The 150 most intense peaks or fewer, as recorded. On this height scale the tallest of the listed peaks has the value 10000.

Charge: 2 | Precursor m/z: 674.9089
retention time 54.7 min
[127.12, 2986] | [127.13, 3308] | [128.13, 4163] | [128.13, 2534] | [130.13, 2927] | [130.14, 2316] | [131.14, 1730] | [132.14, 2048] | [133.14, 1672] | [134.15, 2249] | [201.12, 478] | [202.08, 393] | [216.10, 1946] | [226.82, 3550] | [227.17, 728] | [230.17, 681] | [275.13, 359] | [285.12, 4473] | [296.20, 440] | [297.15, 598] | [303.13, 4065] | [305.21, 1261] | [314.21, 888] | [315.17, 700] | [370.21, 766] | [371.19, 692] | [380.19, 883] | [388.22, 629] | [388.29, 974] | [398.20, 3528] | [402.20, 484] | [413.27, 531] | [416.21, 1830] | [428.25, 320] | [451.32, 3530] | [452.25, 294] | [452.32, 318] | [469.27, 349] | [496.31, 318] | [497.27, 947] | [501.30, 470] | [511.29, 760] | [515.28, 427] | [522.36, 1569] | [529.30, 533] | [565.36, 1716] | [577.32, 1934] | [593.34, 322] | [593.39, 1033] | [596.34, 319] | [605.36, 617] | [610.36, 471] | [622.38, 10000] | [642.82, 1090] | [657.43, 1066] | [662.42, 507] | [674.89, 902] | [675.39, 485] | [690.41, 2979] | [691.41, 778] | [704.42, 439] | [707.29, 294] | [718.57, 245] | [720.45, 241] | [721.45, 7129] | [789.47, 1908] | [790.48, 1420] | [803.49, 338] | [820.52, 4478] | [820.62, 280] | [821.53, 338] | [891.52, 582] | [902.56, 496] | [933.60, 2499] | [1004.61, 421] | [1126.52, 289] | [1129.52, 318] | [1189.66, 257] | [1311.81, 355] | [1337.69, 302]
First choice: TNSIIVVGNK(tmtpro)
Match confidence: 99%
PTMs: a TMTpro tag on K10 | Molecular formula: C53[13C]7H106N14[15N]2O18 | From protein: General secretion pathway protein D (gspD, Q6MMM9) | Position in protein: 330-339 | Organism: Bdellovibrio bacteriovorus | Order taken from the database: T1-N2
Fragment ions:
tag reporter: 127.12
tag reporter: 127.13
tag reporter: 128.13
tag reporter: 128.13
tag reporter: 130.13
tag reporter: 130.14
tag reporter: 131.14
tag reporter: 132.14
tag reporter: 133.14
tag reporter: 134.15
internal SI: 201.12
internal NS: 202.08
b2: 216.10
internal II: 227.17
a3: 275.13
b3-H2O: 285.12
internal SII-H2O: 296.20
internal NSI-H2O: 297.15
b3: 303.13
intact tag: 305.21
internal SII: 314.21
internal NSI: 315.17
internal VVGN: 370.21
a4: 388.22
b4-H2O: 398.20
internal SIIV: 413.27
b4: 416.21
internal NSII: 428.25
y1: 451.32
y1 M+1: 452.32
a5: 501.30
b5-H2O: 511.29
b5: 529.30
y2: 565.36
y3-NH3: 605.36
b6-H2O: 610.36
y3: 622.38
y4-NH3: 704.42
y4: 721.45
y5-NH3: 803.49
y5: 820.52
y5 M+1: 821.53
y6: 933.60

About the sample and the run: The protease here was trypsin. These spectra were measured on Orbitrap Fusion Lumos.